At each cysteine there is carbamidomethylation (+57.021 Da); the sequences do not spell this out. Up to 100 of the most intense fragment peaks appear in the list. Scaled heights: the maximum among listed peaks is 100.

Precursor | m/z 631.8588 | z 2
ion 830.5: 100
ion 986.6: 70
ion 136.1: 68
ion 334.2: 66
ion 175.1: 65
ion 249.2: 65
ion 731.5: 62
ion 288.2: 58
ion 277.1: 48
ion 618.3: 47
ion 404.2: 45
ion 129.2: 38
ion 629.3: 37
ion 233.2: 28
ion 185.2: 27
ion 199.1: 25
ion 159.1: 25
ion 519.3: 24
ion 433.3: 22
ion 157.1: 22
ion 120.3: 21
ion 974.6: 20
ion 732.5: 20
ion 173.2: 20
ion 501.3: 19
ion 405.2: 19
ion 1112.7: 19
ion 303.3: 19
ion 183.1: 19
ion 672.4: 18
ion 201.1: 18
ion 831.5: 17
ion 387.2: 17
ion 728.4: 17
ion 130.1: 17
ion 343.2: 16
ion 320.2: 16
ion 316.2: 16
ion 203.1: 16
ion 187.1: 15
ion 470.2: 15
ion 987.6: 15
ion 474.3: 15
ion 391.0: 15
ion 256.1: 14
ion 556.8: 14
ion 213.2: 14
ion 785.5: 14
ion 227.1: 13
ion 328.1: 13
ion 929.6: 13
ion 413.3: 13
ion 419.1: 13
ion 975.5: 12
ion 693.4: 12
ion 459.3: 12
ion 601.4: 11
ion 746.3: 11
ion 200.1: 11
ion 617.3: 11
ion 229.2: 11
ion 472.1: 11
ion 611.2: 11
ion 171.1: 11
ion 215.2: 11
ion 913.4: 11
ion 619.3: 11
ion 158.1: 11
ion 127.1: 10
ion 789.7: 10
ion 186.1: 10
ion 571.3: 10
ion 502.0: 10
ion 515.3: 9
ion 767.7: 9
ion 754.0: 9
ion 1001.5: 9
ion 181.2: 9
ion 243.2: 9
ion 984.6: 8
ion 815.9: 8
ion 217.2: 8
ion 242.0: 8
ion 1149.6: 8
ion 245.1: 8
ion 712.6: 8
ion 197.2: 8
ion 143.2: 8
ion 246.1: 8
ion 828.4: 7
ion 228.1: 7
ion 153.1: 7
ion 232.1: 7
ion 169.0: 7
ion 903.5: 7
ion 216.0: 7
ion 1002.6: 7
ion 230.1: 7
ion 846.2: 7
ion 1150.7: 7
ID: LYGVVIVDTAGR
ID confidence: 99%
Modifications: none | Calculated mass: 1261.7030 Da | Precursor mass error: +0.0 ppm | Matched intensity: 46% | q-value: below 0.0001 | Protein: Signal recognition particle protein (ffh, A0QV32) | Protein positions: 195-206 | Residues whose order the peaks leave open: none
Fragment assignments: 136.1 imm Y; 157.1 y1-H2O; 175.1 y1; 215.2 y2-NH3; 232.1 y2; 249.2 a2; 277.1 b2; 303.3 y3; 316.2 b3-H2O; 334.2 b3; 387.2 y4-NH3; 404.2 y4; 433.3 b4; 501.3 y5-H2O; 519.3 y5; 618.3 y6; 619.3 y6 iso1; 731.5 y7; 732.5 y7 iso1; 830.5 y8; 831.5 y8 iso1; 929.6 y9; 986.6 y10; 987.6 y10 iso1; 1149.6 y11; 1150.7 y11 iso1

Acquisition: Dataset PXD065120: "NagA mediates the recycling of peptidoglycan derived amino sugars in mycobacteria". Biological source: Mycolicibacterium smegmatis. Sample conditions: material: whole cells; medium: Middlebrook 7H9; time: mid-exponential phase (OD600 0.8); genotype: nagA deletion mutant. Enzymatic digestion was performed using trypsin. Spectrometer: Orbitrap Fusion. Fragment tolerance: 0.5 m/z.